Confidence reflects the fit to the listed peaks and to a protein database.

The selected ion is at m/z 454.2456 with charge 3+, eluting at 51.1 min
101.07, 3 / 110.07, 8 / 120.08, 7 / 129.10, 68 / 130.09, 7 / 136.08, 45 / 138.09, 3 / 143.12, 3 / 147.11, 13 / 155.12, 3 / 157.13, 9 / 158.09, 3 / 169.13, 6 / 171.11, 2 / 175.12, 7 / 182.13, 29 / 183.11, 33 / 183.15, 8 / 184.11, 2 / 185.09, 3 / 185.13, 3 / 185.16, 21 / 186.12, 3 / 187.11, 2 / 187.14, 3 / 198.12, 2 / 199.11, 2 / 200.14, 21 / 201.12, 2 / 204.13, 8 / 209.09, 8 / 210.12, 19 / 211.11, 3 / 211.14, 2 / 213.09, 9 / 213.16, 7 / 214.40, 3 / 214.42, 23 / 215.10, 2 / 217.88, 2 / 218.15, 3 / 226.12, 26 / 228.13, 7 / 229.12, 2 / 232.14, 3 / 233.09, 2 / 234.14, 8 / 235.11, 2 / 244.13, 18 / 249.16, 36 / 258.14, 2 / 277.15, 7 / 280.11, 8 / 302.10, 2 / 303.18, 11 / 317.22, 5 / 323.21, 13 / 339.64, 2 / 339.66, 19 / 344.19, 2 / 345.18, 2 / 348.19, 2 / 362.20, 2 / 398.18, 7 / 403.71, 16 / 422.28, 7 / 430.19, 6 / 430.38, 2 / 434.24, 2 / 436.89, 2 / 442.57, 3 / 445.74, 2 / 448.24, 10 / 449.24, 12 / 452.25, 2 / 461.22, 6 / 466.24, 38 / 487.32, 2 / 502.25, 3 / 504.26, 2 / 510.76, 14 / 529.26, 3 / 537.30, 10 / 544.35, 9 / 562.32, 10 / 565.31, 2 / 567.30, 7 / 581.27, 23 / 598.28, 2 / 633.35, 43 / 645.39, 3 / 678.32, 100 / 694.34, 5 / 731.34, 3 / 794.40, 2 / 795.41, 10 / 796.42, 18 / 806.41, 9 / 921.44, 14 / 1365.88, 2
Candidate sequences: {"QVLVDKPDYAGR": 0.99}
Modified residues: none
Precursor error: +0.2 ppm
Intensity explained: 47%
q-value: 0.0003
Precursor neutral mass: 1359.715 Da
Labelled peaks:
101.07	a1
136.08	Y immonium
158.09	y1-NH3
175.12	y1
185.09	internal PD-CO
185.16	internal VL-CO
187.11	internal VD-CO
200.14	a2
210.12	b2-H2O
211.11	b2-NH3
213.09	internal PD
213.16	internal VL
215.10	internal VD
228.13	b2
232.14	y2
235.11	internal YA
244.13	internal DK
303.18	y3
323.21	b3-H2O
339.66	y6^2+
403.71	y7^2+
422.28	b4-H2O
448.24	b8^2+
461.22	y8^2+
466.24	y4
510.76	y9^2+
537.30	b5-H2O
567.30	y10^2+
581.27	y5
678.32	y6
806.41	y7
921.44	y8

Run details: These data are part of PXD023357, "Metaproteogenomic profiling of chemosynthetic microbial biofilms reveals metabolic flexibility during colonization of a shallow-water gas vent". Metaproteogenomic study of filamentous chemosynthetic microbial biofilms at a shallow-water CO2/H2S gas vent, comparing a young biofilm (grown 4 days on glass slides) with an established filament community on rocks. One sample of each stage was analysed by label-free metaproteomics, with metagenomes used for protein identification. Experimental condition: organism: microbial mat metagenome (Epsilon- and Gammaproteobacteria); material: filamentous microbial biofilm; setting: shallow-water marine gas vent, about 3 m depth; extract: total protein, Laemmli buffer and urea, in-gel trypsin digest; method: label-free nanoLC-MS/MS, C18, Q Exactive HF, data-dependent acquisition. Proteins were subjected to digestion with trypsin.